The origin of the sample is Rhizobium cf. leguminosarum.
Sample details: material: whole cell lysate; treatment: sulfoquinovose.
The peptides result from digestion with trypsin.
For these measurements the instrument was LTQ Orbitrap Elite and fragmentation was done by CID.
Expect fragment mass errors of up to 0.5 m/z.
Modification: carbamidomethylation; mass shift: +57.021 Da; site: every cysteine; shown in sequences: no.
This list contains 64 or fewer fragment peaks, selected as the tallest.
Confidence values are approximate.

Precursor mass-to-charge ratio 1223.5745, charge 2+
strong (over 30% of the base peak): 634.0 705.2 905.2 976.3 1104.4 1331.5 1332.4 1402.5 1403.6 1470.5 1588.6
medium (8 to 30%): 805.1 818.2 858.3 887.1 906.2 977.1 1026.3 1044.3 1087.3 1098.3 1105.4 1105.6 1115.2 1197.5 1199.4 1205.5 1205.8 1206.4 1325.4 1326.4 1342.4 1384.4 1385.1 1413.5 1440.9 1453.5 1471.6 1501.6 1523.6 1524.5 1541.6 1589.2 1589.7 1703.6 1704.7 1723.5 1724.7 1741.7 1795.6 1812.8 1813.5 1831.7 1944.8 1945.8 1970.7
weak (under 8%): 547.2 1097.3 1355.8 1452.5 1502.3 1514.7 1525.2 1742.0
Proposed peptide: GSNQDLQDSVANLQASLASAEGDR
Match probability: 99%
Molecular formula: C97H160N32O42 | Precursor error: -1.0 ppm | Backbone bonds with an ion: 15 of 23 | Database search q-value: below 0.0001 | Stretches of unproven order: G1-D5, N12-L13, E21-R24
Fragment annotation: y14 = 1402.5; y10 = 976.3; y11 = 1104.4; y13 = 1331.5; y9 = 905.2; y16 = 1588.6; y6 = 634.0; y7 = 705.2; y14 13C = 1403.6; y13 13C = 1332.4; b14 = 1470.5; y8 = 818.2; y17 = 1703.6; b15 = 1541.6; y15 = 1501.6; y17 13C = 1704.7; y18 = 1831.7; b10-H2O = 1026.3; b17 = 1741.7; y10 13C = 977.1; b18 = 1812.8; b13 = 1342.4; b18-NH3 = 1795.6; y11 13C = 1105.4; a11 or y11-NH3 = 1087.3; b15-NH3 = 1524.5; y19 13C = 1945.8; y9 13C = 906.2; b17-NH3 = 1724.7; b11 = 1115.2; b14-NH3 = 1453.5; y19 = 1944.8; b14 13C = 1471.6; b8 = 858.3; b11-NH3 = 1098.3; y14-H2O = 1384.4; y12-H2O = 1199.4; b15-H2O = 1523.6; b10 = 1044.3; b20 = 1970.7; b13-NH3 = 1325.4; b11-H2O = 1097.3; y5 = 547.2; b14-H2O = 1452.5